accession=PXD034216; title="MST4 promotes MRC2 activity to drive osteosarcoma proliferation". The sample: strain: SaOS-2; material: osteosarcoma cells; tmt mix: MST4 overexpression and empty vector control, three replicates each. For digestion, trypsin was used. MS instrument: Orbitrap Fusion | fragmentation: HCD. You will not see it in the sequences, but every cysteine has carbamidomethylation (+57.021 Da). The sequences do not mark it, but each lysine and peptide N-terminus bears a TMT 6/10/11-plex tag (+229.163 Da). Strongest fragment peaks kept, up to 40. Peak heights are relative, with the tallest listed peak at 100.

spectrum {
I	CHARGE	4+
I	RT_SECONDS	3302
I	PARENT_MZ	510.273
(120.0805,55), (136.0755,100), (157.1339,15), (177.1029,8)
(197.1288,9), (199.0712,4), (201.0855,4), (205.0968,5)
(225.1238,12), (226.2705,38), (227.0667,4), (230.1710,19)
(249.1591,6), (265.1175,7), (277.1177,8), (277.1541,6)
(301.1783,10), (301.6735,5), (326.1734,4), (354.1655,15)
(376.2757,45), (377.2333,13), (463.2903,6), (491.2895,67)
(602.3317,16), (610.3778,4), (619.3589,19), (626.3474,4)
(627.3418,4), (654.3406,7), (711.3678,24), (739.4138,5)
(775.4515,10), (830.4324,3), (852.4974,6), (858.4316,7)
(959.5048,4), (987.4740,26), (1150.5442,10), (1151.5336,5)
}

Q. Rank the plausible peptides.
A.
- FNYGFEYLGVQDK, probability 99%

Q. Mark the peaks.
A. y(1) = 376.28 | y(3) = 619.36 | y(5) = 775.45 | b(1) = 377.23 | b(2) = 491.29 | b(3) = 654.34 | b(4) = 711.37 | b(5) = 858.43 | b(6) = 987.47 | b(7) = 1150.54 | y(3)-NH3 = 602.33 | y(3)-H2O 2+ = 301.18 | y(3)-NH3 2+ = 301.67 | a(2) = 463.29 | a(3) = 626.35 | GF-CO internal = 177.10 | GF internal = 205.10 | YL-CO internal = 249.16 | FE internal = 277.12 | YL internal = 277.15 | imm(F) = 120.08 | imm(Y) = 136.08 | cleaved tag = 230.17